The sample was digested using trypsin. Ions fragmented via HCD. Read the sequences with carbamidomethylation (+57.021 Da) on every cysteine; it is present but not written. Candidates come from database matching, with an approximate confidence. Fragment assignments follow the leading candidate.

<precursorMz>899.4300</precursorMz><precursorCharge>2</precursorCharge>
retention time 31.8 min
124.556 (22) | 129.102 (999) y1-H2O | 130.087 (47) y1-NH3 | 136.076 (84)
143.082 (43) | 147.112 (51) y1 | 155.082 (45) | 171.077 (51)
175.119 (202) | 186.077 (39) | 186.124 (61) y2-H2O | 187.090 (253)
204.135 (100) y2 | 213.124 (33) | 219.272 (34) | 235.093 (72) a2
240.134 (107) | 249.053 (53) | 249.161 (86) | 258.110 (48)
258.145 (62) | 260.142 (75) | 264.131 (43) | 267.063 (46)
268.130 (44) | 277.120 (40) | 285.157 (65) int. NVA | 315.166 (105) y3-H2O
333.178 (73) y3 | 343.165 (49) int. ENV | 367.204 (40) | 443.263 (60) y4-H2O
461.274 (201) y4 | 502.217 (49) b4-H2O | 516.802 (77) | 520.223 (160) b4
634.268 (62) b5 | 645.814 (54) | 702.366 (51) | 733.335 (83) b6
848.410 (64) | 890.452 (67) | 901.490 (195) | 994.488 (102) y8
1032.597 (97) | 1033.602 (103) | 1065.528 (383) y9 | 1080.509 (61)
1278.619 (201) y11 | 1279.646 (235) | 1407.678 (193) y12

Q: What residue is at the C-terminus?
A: Lysine, i.e. K.

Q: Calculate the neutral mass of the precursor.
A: M = (m/z − 1.00728) × 2 = 1796.845 Da.

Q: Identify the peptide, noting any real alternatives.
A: MMKENVAFEQEKEGK
Match probability: 0.99

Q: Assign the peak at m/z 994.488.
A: Identity of m/z 994.488: y8 - the last 8 residues (FEQEKEGK), charge 1+.

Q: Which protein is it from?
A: Serine beta-lactamase-like protein LACTB, mitochondrial (LACTB, P83111), residues 241 to 255.

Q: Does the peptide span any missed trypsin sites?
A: The peptide has 2, after K3 and K12.

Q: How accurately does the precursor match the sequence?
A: We calculate m/z 899.4291, so the error is +1.0 ppm.